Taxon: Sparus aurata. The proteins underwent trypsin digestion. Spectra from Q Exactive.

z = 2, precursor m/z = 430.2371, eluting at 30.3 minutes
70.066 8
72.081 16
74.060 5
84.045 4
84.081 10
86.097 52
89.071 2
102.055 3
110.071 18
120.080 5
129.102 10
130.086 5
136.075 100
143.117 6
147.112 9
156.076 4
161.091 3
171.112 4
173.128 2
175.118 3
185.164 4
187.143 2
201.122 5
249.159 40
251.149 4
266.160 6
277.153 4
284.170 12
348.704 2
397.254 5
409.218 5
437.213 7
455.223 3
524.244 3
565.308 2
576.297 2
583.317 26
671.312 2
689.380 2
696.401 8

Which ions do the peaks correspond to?
147.112 -> y1 +K, 284.170 -> y2 +H, 397.254 -> y3 +L, 583.317 -> y5 +GE, 696.401 -> y6 +L, 348.704 -> y6²⁺, 277.153 -> b2 +YL, 576.297 -> b5 +GEL, 129.102 -> y1-H2O, 130.086 -> y1-NH3, 266.160 -> y2-H2O, 565.308 -> y5-H2O, 249.159 -> a2, 143.117 -> int(LG-CO), 171.112 -> int(LG), 251.149 -> int(LH), 437.213 -> int(GELH), 84.045 -> Imm-E-H2O, 84.081 -> Imm-K-NH3, 86.097 -> Imm-L/I, 102.055 -> Imm-E, 110.071 -> Imm-H, 136.075 -> Imm-Y

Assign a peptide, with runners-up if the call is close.
YLGELHK
Assignment confidence: 98%

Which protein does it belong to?
Desmoplakin b (LOC115591463, A0A671W225), residues 1111 to 1117.

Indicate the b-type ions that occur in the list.
b2 and b5.

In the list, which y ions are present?
y1, y2, y3, y5 and y6.

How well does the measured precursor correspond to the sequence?
Referenced to the computed m/z of 430.2373, the error is -0.4 ppm.